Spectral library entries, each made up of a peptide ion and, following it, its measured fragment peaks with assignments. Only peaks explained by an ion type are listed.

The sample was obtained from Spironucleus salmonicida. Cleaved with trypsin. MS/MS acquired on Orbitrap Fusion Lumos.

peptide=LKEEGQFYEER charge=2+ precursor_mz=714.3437
175.119 (118) (y1)
242.186 (183) (b2)
304.161 (187) (y2)
353.217 (34) (b3-H2O)
371.229 (169) (b3)
433.205 (83) (y3)
596.266 (123) (y4)
657.801 (454) (y10^2)
705.339 (34) (prec-H2O^2)
705.834 (47) (prec-NH3^2)
743.336 (201) (y5)
871.398 (36) (y6)
928.415 (471) (y7)
1057.457 (546) (y8)
1168.491 (163) (y9-H2O)
1186.499 (999) (y9)
Probability: 0.99

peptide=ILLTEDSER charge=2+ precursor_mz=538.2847
175.119 (63) (y1)
199.180 (308) (a2)
227.175 (205) (b2)
391.193 (145) (y3)
635.260 (147) (y5)
736.309 (467) (y6)
831.379 (48) (y7-H2O)
849.393 (999) (y7)
962.478 (198) (y8)
Probability: 0.99

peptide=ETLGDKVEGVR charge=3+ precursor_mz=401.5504
175.119 (197) (y1)
203.102 (39) (a2)
213.087 (121) (b2-H2O)
244.128 (37) (internal DK)
280.164 (85) (y5^2)
286.139 (73) (internal LGD)
301.149 (72) (internal GDK)
314.181 (34) (y3-NH3)
326.170 (38) (b3-H2O)
331.208 (439) (y3)
344.210 (282) (y6^2)
421.228 (150) (y8-H2O^2)
430.234 (880) (y8^2)
442.240 (118) (y4-H2O)
460.250 (995) (y4)
486.775 (341) (y9^2)
537.299 (91) (y10^2)
559.318 (999) (y5)
687.409 (279) (y6)
802.438 (64) (y7)
859.460 (174) (y8)
Probability: 0.99

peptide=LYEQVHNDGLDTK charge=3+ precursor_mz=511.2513
129.102 (344) (y1-H2O)
130.086 (165) (y1-NH3)
136.075 (999) (Y immonium)
147.112 (241) (y1)
230.149 (189) (y2-H2O)
240.097 (127) (internal EQ-H2O)
248.160 (842) (y2)
249.159 (828) (a2)
258.108 (168) (internal EQ)
265.117 (161) (internal YE-CO)
277.154 (166) (b2)
293.112 (119) (internal YE)
363.186 (146) (y3)
421.171 (188) (internal YEQ)
450.213 (212) (y8^2)
499.746 (129) (y9^2)
533.291 (203) (y5)
555.265 (109) (y10-NH3^2)
619.291 (400) (y11-H2O^2)
628.297 (366) (y11^2)
648.316 (119) (y6)
709.828 (428) (y12^2)
762.363 (321) (y7)
881.404 (103) (y8-H2O)
899.418 (493) (y8)
998.486 (195) (y9)
Probability: 0.99

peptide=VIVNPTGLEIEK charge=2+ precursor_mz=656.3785
185.164 (551) (a2)
213.159 (487) (b2)
214.118 (61) (internal VN)
312.227 (54) (b3)
443.746 (204) (y8^2)
498.254 (56) (internal PTGLE)
518.282 (50) (y4)
688.388 (237) (y6)
789.431 (167) (y7)
886.484 (999) (y8)
1000.528 (403) (y9)
1099.595 (408) (y10)
Probability: 0.99